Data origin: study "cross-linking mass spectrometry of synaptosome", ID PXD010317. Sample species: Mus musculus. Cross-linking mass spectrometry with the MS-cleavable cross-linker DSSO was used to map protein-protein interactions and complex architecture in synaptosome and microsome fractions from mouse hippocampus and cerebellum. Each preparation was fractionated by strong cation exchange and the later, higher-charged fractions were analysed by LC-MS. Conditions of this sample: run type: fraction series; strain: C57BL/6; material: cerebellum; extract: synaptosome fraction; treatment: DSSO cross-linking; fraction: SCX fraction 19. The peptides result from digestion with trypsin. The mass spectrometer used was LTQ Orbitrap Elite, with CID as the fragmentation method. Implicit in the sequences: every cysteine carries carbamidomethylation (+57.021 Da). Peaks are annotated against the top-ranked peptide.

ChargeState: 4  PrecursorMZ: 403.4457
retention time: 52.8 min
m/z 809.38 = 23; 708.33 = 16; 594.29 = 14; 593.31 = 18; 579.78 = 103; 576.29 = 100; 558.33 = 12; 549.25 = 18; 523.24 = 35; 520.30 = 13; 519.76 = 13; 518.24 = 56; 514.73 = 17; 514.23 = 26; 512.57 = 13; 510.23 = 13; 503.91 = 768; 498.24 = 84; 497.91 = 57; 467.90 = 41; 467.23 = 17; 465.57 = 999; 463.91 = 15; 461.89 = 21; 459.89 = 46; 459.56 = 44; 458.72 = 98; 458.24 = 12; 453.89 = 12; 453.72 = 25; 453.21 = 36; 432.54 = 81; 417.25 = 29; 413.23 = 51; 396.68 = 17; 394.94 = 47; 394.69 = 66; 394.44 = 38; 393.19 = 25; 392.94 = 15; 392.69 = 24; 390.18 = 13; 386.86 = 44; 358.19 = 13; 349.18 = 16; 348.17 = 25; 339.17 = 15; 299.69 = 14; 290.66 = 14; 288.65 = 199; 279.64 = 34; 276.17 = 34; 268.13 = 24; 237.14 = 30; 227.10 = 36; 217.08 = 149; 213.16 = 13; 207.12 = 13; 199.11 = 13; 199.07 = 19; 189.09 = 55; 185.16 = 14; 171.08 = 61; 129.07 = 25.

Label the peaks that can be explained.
{"276.17": "y2", "413.23": "y3", "207.12": "y3^2+", "576.29": "y4", "288.65": "y4^2+", "268.13": "y6^3+", "458.72": "y7^2+", "523.24": "y8^2+", "579.78": "y9^2+", "386.86": "y9^3+", "432.54": "y10^3+", "465.57": "y11^3+", "503.91": "y12^3+", "217.08": "b2", "453.21": "b4", "348.17": "b6^2+", "809.38": "b7", "453.72": "b8^2+", "518.24": "b9^2+", "279.64": "y4-H2O^2+", "392.69": "y6-H2O^2+", "393.19": "y6-NH3^2+", "514.23": "y8-H2O^2+", "514.73": "y8-NH3^2+", "199.07": "b2-H2O", "339.17": "b6-H2O^2+", "396.68": "b7-NH3^2+", "189.09": "a2", "199.11": "int(PE-CO)", "227.10": "int(PE)", "237.14": "int(VH)"}

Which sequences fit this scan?
TDVHLENPEYHTR - 0.99